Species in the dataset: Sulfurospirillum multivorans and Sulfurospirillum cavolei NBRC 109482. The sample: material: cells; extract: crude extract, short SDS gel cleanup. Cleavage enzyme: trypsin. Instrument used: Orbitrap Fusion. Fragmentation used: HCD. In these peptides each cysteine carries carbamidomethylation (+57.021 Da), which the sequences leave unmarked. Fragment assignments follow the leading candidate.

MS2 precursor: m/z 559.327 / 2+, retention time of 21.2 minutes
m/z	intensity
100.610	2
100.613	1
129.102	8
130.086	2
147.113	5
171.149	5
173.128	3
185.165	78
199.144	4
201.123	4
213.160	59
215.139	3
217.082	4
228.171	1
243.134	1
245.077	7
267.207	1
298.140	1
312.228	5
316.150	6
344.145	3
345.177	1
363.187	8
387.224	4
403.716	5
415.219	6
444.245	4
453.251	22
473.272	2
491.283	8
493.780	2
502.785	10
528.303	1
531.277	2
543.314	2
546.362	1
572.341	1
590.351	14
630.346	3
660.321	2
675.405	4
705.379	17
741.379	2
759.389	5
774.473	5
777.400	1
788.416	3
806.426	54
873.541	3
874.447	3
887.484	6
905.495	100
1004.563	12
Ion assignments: [(147.113, "y(1) +K"), (363.187, "y(3) +SE"), (491.283, "y(4) +K"), (590.351, "y(5) +V"), (705.379, "y(6) +D"), (806.426, "y(7) +T"), (403.716, "y(7)(2+)"), (905.495, "y(8) +V"), (453.251, "y(8)(2+)"), (1004.563, "y(9) +V"), (502.785, "y(9)(2+)"), (213.160, "b(2) +IV"), (312.228, "b(3) +V"), (528.303, "b(5) +TD"), (129.102, "y(1)-H2O"), (130.086, "y(1)-NH3"), (345.177, "y(3)-H2O"), (473.272, "y(4)-H2O"), (572.341, "y(5)-H2O"), (788.416, "y(7)-H2O"), (887.484, "y(8)-H2O"), (444.245, "y(8)-H2O(2+)"), (493.780, "y(9)-H2O(2+)"), (185.165, "a(2)"), (171.149, "int(VV-CO)"), (173.128, "int(VT-CO)"), (199.144, "int(VV)"), (201.123, "int(VT)"), (217.082, "int(TD)"), (228.171, "int(VK)"), (298.140, "int(VTD-H2O)"), (316.150, "int(VTD)"), (415.219, "int(VVTD)")]
Match: IVVTDVKSEK
Assignment confidence: 99%
Formula: C49H88N12O17
Monoisotopic mass: 1116.6390 Da
Bond coverage: 8 of 9
Protein: NosL family protein (SMUL_3232, A0AA86ARI7)
Species: Sulfurospirillum multivorans
Precursor neutral mass: 1116.639 Da
Stretches of unproven order: S8-E9